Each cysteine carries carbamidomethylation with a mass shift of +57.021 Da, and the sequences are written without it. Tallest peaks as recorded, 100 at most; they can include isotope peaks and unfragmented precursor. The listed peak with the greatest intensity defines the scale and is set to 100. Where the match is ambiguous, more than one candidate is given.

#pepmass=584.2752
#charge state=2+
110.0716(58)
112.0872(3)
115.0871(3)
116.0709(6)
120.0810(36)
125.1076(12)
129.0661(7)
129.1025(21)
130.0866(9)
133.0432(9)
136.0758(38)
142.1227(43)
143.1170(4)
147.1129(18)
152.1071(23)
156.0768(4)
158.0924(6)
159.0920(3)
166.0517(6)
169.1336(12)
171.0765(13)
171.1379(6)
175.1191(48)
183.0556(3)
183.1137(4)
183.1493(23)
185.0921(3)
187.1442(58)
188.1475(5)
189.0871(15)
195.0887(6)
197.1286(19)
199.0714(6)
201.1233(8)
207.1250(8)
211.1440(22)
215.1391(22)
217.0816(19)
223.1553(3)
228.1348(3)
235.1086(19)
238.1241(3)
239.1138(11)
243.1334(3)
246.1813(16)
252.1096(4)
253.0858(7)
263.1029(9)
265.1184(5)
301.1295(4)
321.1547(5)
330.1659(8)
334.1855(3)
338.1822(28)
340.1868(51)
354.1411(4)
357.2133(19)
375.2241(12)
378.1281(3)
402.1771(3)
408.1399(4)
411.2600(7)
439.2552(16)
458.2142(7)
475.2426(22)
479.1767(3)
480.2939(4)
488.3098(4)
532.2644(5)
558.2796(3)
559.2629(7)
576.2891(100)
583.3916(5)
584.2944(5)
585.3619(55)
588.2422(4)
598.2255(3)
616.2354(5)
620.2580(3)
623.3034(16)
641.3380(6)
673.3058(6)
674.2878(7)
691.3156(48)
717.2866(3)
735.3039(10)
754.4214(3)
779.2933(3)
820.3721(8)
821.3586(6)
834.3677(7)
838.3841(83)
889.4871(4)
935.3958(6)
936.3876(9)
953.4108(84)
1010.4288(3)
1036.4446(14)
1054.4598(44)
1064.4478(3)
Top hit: LTDFDTHYR
Reliability: very high
Close rivals: -
Modifications: none | Molecular formula: C52H74N14O17 | Monoisotopic mass: 1166.5356 Da | Error: +0.2 ppm | Share of listed intensity explained: 60% | Bond coverage: 8 of 8 | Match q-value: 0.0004 | Residues the ladder does not order: none
Fragment matches: 110.0716 is imm H, 112.0872 is imm R-NH3, 120.0810 is imm F, 136.0758 is imm Y, 158.0924 is y1-NH3, 175.1191 is y1, 187.1442 is a2, 188.1475 is a2 isotope, 189.0871 is internal TD-CO, 197.1286 is b2-H2O, 199.0714 is internal TD-H2O, 215.1391 is b2, 217.0816 is internal TD, 235.1086 is internal DF-CO, 239.1138 is internal TH, 263.1029 is internal DF, 301.1295 is internal HY, 321.1547 is y2-NH3, 330.1659 is b3, 338.1822 is y2, 354.1411 is internal DTH, 378.1281 is internal DFD, 402.1771 is internal THY, 458.2142 is y3-NH3, 475.2426 is y3, 479.1767 is internal TDFD, 558.2796 is y4-H2O, 559.2629 is y4-NH3, 576.2891 is y4, 673.3058 is y5-H2O, 674.2878 is y5-NH3, 691.3156 is y5, 820.3721 is y6-H2O, 821.3586 is y6-NH3, 838.3841 is y6, 935.3958 is y7-H2O, 936.3876 is y7-NH3, 953.4108 is y7, 1036.4446 is y8-H2O, 1054.4598 is y8

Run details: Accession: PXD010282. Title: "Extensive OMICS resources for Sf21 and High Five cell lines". The study covers Spodoptera frugiperda and Trichoplusia ni. The sample: strain: Sf21; material: cells; extract: tryptic peptides, high pH reversed-phase prefractionated; method: MaxQuant Andromeda peak list, HCD FTMS. Cleaved with trypsin. Processing: isotope clusters collapsed and converted to charge 1; other peaks left as measured.